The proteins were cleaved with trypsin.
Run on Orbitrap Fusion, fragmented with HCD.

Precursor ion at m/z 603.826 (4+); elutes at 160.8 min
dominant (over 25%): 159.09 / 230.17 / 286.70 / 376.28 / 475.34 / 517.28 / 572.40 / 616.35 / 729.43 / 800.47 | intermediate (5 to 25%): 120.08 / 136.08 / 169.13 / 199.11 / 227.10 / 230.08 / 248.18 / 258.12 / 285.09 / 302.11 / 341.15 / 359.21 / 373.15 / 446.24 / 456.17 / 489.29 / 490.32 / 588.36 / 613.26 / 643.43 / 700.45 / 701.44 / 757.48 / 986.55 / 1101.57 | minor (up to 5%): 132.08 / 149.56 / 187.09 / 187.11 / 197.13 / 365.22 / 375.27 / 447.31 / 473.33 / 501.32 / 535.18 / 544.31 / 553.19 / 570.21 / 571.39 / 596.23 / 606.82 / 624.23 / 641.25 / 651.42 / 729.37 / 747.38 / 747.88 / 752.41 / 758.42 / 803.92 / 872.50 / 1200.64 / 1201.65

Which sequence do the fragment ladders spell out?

The precursor, m/z 603.826 with charge state 4+, has neutral mass 2411.275 Da.

The y series is read from the C-terminus and starts from water plus a proton (19.018):
y1 376.28: +357.26 = K(+229.16)
y2 475.34: +99.06 = V
y3 572.40: +97.06 = P
y4 643.43: +71.03 = A
y5 700.45: +57.02 = G
y6 757.48: +57.03 = G
y7 872.50: +115.02 = D
Intact peptide (MH+) less the final y ion: 1539.78 = an open gap

b ladder, read from the N-terminal end, beginning with a proton (1.007):
b1 359.21: +358.20 = E with the terminal +229.16
b2 446.24: +87.03 = S
b3 517.28: +71.04 = A
b4 616.35: +99.07 = V
b5 729.43: +113.08 = L/I
b6 800.47: +71.04 = A
b7 986.55: +186.08 = W
b8 1101.57: +115.02 = D
b9 1200.64: +99.07 = V

Between the cleavages of b 1200.64 and y 872.50, by the precursor mass: 340.15 = an open gap

Result: (tmt)-ESAVLAWDV<gap 340.15>DGGAPVK(tmt), incomplete where a mass is shown. Mass does not tell L from I, so L stands for either.

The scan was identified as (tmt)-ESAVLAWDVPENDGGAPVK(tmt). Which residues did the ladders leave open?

340.15: PEN, 340.138 by calculation
Peptide mass: 2411.274 Da (calculated).

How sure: 99%
Fragment ions: imm(W) (159.09), int VP-CO (169.13), int VP (197.13), int PE-CO (199.11), int PE (227.10), int ND (230.08), cleaved tag (230.17), int AW (258.12), y3++ (286.70), int WD (302.11), int PEN (341.15), b1+ (359.21), int AWD (373.15), y1+ (376.28), b2+ (446.24), int PEND (456.17), y2+ (475.34), a3+ (489.29), b3+ (517.28), int PENDGG (570.21), y3+ (572.40), a4+ (588.36), y10++ (606.82), b4+ (616.35), y4+ (643.43), y5+ (700.45), b5+ (729.43), y6+ (757.48), b6+ (800.47), y7+ (872.50), b7+ (986.55), b8+ (1101.57), b9+ (1200.64), b9+ isotope (1201.65)